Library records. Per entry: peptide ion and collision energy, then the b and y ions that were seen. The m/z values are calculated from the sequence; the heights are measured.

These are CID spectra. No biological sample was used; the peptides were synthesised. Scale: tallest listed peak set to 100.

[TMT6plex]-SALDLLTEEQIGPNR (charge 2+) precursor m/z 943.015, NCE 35
289.16   2.0 <y2>
317.20   7.0 <b1>
386.21   3.0 <y3>
388.24   12.0 <b2>
443.24   13.0 <y4>
501.32   13.0 <b3>
556.32   6.0 <y5>
616.35   100.0 <b4>
684.38   21.0 <y6>
729.43   27.0 <b5>
813.42   25.0 <y7>
842.52   29.0 <b6>
943.57   2.0 <b7>
1043.51   33.0 <y9>
1072.61   14.0 <b8>
1156.60   24.0 <y10>
1201.65   17.0 <b9>
1269.68   79.0 <y11>
1329.71   14.0 <b10>
1384.71   20.0 <y12>
1442.79   16.0 <b11>
1497.79   11.0 <y13>
1499.82   6.0 <b12>
1568.83   9.0 <y14>
1710.91   4.0 <b14>

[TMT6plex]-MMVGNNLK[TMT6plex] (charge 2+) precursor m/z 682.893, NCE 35
359.23   1.0 <y4^2>
361.21   39.0 <b1>
376.28   35.0 <y1>
489.36   20.0 <y2>
492.25   69.0 <b2>
591.32   57.0 <b3>
603.40   16.0 <y3>
648.34   12.0 <b4>
717.45   14.0 <y4>
762.38   15.0 <b5>
774.47   100.0 <y5>
873.54   55.0 <y6>
876.43   26.0 <b6>
989.51   31.0 <b7>
1004.58   69.0 <y7>

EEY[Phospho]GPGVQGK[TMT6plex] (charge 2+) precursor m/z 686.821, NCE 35
259.09   2.0 <b2>
359.23   9.0 <y5^2>
376.28   15.0 <y1>
407.75   23.0 <y6^2>
433.30   77.0 <y2>
436.26   5.0 <y7^2>
502.12   6.0 <b3>
557.78   29.0 <y8^2>
559.14   21.0 <b4>
561.36   100.0 <y3>
622.30   3.0 <y9^2>
656.20   51.0 <b5>
660.42   17.0 <y4>
713.22   2.0 <b6>
717.45   4.0 <y5>
812.29   12.0 <b7>
814.50   18.0 <y6>
871.52   10.0 <y7>
940.34   5.0 <b8>
997.37   1.0 <b9>

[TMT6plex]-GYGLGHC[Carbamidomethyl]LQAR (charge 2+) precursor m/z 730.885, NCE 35
246.16   9.1 <y2>
287.19   24.2 <b1>
374.21   9.1 <y3>
407.72   9.1 <b6^2>
421.21   3.0 <y7^2>
450.26   33.3 <b2>
477.75   9.1 <y8^2>
487.30   63.6 <y4>
506.26   6.1 <y9^2>
507.28   81.8 <b3>
544.28   51.5 <b8^2>
587.79   15.1 <y10^2>
608.31   100.0 <b9^2>
620.36   57.6 <b4>
643.83   60.6 <b10^2>
647.33   39.4 <y5>
677.38   78.8 <b5>
784.39   42.4 <y6>
814.44   57.6 <b6>
841.41   97.0 <y7>
954.49   24.2 <y8>
974.47   27.3 <b7>
1011.52   75.8 <y9>
1087.56   21.2 <b8>
1174.58   30.3 <y10>
1215.61   27.3 <b9>
1286.65   54.5 <b10>